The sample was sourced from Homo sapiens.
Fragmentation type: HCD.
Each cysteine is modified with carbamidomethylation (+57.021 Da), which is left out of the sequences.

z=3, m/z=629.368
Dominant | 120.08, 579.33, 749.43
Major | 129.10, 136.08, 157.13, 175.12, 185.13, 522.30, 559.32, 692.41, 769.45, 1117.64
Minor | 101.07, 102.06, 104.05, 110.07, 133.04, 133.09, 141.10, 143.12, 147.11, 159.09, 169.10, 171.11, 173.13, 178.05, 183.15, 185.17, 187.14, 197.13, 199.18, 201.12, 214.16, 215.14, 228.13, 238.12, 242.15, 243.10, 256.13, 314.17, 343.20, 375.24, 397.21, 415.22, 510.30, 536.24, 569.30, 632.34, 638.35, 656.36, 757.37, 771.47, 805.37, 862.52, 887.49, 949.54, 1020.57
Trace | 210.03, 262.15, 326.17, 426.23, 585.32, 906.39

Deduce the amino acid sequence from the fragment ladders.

Converting the precursor at m/z 629.368 (3+) to neutral mass gives 1885.082 Da.

For the y series, read from the C-terminus and start from water plus a proton (19.018):
y1 175.12: +156.10 = R
y2 262.15: +87.03 = S
y3 375.24: +113.09 = L/I
y4 522.30: +147.06 = F
y5 579.33: +57.03 = G
y6 692.41: +113.08 = L/I
y7 749.43: +57.02 = G
y8 862.52: +113.09 = L/I
y9 949.54: +87.02 = S
y11 1117.64: +168.10 = a gap (could be A + P, in either order)
From the final y ion to the full peptide (MH+): 768.45 = a stretch that the mass alone does not identify

b series from the N-terminal end, starting value H+ (1.007):
b2 185.13: +184.12 = a gap (could be A + L/I, in either order)
b3 314.17: +129.04 = E
b4 415.22: +101.05 = T
b6 656.36: +241.14 = a gap (could be L/I + Q, in either order)
b7 769.45: +113.09 = L/I

Sequence with mass gaps: <gap 184.12>ET<gap 241.14>L<gap 168.10>SLGLGFLSR. Read L as L or I.

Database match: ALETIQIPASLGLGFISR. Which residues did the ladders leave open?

AL accounts for the 184.12 gap (calc. 184.121).
IQ accounts for the 241.14 gap (calc. 241.143).
PA accounts for the 168.10 gap (calc. 168.090).
The whole peptide comes to 1885.067 Da, against 1885.082 measured.

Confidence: 99%
Labelled peaks: 101.07 = imm. Q, 102.06 = imm. E, 120.08 = imm. F, 141.10 = int PA-28, 143.12 = int LG-28, 157.13 = a2, 169.10 = int PA, 171.11 = int LG, 173.13 = int SL-28, 175.12 = y1, 185.13 = b2, 187.14 = int TI-28, 197.13 = int TI-18, 201.12 = int SL, 214.16 = int IQ-28, 215.14 = int TI, 228.13 = int GLG, 238.12 = int PAS-18, 242.15 = int IQ, 256.13 = int PAS, 262.15 = y2, 314.17 = b3, 343.20 = int TIQ, 375.24 = y3, 397.21 = b4-18, 415.22 = b4, 426.23 = int PASLG, 510.30 = b5-18, 522.30 = y4, 559.32 = y11^2, 579.33 = y5, 638.35 = b6-18, 656.36 = b6, 692.41 = y6, 749.43 = y7, 769.45 = b7, 862.52 = y8, 949.54 = y9, 1117.64 = y11